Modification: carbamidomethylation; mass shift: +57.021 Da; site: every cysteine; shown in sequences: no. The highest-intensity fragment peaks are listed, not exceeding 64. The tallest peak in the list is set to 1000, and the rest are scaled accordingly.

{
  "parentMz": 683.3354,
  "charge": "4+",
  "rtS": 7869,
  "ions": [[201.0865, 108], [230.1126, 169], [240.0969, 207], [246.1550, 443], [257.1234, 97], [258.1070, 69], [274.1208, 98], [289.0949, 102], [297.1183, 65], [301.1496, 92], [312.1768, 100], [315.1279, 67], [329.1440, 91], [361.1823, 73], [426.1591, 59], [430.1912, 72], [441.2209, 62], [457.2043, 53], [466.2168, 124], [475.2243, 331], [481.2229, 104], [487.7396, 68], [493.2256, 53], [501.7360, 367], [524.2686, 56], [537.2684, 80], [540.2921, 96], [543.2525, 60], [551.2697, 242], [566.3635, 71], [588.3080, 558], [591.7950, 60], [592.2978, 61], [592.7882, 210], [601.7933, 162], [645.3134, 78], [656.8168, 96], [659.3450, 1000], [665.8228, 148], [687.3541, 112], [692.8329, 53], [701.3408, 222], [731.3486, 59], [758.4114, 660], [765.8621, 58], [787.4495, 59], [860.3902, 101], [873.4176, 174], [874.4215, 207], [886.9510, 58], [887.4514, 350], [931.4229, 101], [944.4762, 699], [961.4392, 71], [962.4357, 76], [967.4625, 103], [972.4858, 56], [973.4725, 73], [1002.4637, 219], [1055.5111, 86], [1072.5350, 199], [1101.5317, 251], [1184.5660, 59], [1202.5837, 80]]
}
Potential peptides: {"CQNSKLEAAVTQAEQQGEVALNDAR": "99%"}
Modified residues: only the fixed ones; Error: +3.2 ppm; Bond coverage: 19 of 24; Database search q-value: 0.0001; Neutral mass: 2729.312 Da
Ions assigned:
mz,ion
201.0865,internal EA
230.1126,internal TQ
240.0969,internal EQ-18
246.1550,y2
257.1234,internal QQ
258.1070,internal EQ
289.0949,b2
297.1183,internal QGE-18
301.1496,internal TQA
315.1279,internal QGE
329.1440,internal QAE
361.1823,y3
430.1912,internal TQAE
457.2043,internal QAEQ
466.2168,b8^2
475.2243,y4
493.2256,b9-17^2
501.7360,b9^2
551.2697,b10^2
588.3080,y5
591.7950,y11-18^2
592.2978,y11-18^2 iso1
592.7882,b11-18^2
601.7933,b11^2
656.8168,b12-18^2
659.3450,y6
665.8228,b12^2
692.8329,b13-17^2
701.3408,b13^2
731.3486,b6
758.4114,y7
765.8621,b14^2
860.3902,b7
887.4514,y8
931.4229,b8
944.4762,y9
1002.4637,b9
1055.5111,y10-17
1072.5350,y10
1101.5317,b10
1184.5660,b11-18
1202.5837,b11
Probably mixed in: LCCLRQELVDAFVEHR, charge 3, m/z 682.34; its peaks: b2 274.1208, y2 312.1768, y3 441.2209, y5 687.3541, y7 873.4176, y8 972.4858

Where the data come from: Organisms in this study: Homo sapiens and Mus musculus. The protease here was trypsin. The peptides were measured on Q Exactive.